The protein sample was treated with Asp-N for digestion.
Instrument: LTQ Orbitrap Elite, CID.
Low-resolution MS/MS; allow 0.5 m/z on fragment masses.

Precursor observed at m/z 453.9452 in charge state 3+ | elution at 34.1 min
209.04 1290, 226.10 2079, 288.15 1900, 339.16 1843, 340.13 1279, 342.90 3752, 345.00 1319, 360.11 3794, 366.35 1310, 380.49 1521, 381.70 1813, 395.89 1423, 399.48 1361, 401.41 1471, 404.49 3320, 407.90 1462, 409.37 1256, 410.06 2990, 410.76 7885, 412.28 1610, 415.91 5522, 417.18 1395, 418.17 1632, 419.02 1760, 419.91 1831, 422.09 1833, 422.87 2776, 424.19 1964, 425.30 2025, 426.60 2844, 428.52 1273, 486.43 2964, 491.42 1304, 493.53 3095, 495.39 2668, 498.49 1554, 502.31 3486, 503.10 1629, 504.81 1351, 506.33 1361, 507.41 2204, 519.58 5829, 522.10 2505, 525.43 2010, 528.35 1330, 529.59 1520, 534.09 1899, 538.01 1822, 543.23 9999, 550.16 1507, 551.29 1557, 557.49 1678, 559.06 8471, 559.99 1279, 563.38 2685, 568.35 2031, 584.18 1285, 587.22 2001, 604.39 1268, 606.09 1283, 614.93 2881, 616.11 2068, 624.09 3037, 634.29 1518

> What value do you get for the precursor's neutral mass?
The expression (m/z − 1.00728) × 3 evaluates to 1358.814 Da.

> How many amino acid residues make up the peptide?
Length: 12 residues.

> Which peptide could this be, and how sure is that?
* DKLIASKKESKL: 99%

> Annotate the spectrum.
415.91: y11^3+; 502.31: y9^2+; 507.41: b9^2+; 559.06: y10^2+; 604.39: y5; 614.93: b11^2+

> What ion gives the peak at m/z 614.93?
The signal at m/z 614.93 is annotated b11^2+: the first 11 residues (DKLIASKKESK), charge 2+.

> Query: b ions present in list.
b9 and b11.

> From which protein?
DNA-directed RNA polymerase I subunit rpa1 (rpa1, P15398), residues 1154 to 1165.

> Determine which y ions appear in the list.
y5, y9, y10 and y11.